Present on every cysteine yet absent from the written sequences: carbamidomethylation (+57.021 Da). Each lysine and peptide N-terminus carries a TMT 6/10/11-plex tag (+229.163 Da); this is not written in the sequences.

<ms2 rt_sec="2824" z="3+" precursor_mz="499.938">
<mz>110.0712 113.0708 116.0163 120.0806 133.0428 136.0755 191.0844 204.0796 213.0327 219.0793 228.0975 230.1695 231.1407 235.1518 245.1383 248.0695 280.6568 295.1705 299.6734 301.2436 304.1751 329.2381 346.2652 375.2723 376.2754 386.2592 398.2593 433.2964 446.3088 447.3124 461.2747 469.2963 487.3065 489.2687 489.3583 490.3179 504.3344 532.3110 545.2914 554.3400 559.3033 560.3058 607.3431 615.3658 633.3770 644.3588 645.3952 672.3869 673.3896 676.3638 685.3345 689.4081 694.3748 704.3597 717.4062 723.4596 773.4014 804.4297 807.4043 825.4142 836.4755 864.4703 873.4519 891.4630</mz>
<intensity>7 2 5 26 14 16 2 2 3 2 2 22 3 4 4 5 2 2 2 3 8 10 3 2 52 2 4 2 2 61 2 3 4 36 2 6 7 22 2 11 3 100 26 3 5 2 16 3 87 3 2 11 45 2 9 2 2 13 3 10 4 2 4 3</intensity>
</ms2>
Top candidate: VCALMSCAK [firm, 99%]
Molecular formula: C57[13C]8H114N14[15N]2O17S3; Calculated monoisotopic mass: 1496.7919 Da; Explained intensity: 75%; Backbone bonds with an ion: 8 of 8; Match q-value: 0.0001; From protein: Aldo-keto reductase family 1 member B1 (Akr1b1, P45376); Position in protein: 298-306; Taxon: Mus musculus; Precursor neutral mass: 1496.792 Da; Order not shown by the fragments: none
Identified fragments:
  133.0428 immonium C(cam)
  191.0844 int(MS-CO)
  219.0793 int(MS)
  230.1695 tag ion
  248.0695 int(SC)
  301.2436 a1
  304.1751 y3^2
  329.2381 b1
  376.2754 y1
  447.3124 y2
  461.2747 a2
  489.2687 b2
  532.3110 a3
  560.3058 b3
  607.3431 y3
  645.3952 a4
  673.3896 b4
  676.3638 y4-H2O
  694.3748 y4
  804.4297 b5
  807.4043 y5-H2O
  825.4142 y5
  873.4519 b6-H2O
  891.4630 b6

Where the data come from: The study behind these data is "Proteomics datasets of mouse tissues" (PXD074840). organism=Mus musculus. Enzyme: trypsin. Spectra were acquired by HCD fragmentation; the instrument was Orbitrap Exploris 240.